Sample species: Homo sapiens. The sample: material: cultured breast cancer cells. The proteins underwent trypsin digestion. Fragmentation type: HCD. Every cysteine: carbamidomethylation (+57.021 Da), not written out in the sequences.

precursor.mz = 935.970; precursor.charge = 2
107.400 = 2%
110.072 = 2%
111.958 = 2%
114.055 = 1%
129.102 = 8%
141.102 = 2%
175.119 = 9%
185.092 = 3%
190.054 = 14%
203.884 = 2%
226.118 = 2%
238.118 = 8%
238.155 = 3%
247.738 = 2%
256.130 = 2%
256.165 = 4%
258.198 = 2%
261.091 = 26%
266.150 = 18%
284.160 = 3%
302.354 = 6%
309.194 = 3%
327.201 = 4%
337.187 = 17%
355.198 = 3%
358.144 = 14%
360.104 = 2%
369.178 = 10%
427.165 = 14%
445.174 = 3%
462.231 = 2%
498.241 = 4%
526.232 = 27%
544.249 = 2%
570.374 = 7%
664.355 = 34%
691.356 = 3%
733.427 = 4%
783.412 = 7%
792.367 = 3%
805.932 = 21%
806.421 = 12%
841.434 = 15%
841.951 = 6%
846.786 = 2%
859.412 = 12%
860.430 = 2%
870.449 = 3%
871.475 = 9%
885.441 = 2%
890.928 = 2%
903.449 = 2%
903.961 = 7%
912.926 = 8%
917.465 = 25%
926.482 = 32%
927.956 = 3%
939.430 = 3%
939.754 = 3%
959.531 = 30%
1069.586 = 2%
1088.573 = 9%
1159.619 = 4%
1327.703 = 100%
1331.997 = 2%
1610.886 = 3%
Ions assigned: 175.119: y1; 570.374: y5; 959.531: y8; 1088.573: y9; 1159.619: y10; 1327.703: y12; 664.355: y12++; 805.932: y15++; 190.054: b1; 261.091: b2; 358.144: b3; 445.174: b4; 544.249: b5; 427.165: b4-H2O; 526.232: b5-H2O; 185.092: internal-PS; 238.118: internal-APS-H2O; 256.130: internal-APS; 266.150: internal-PSV-H2O; 284.160: internal-PSV; 355.198: internal-APSV; 369.178: internal-PAAE
Top candidate: [+42.0106]-M[+15.9949]APSVPAAEPEYPKGIR (0.99)
Modified residues: acetylation on the N-terminus and oxidation on M1 | Formula: C83H131N21O26S | Theoretical neutral mass: 1869.9295 Da | Explained intensity: 60% | Bonds covered: 10 of 16 | From protein: Adenylate kinase 2, mitochondrial (AK2, P54819) | Location: 1-17 | Taxon: Homo sapiens | Neutral mass: 1869.925 Da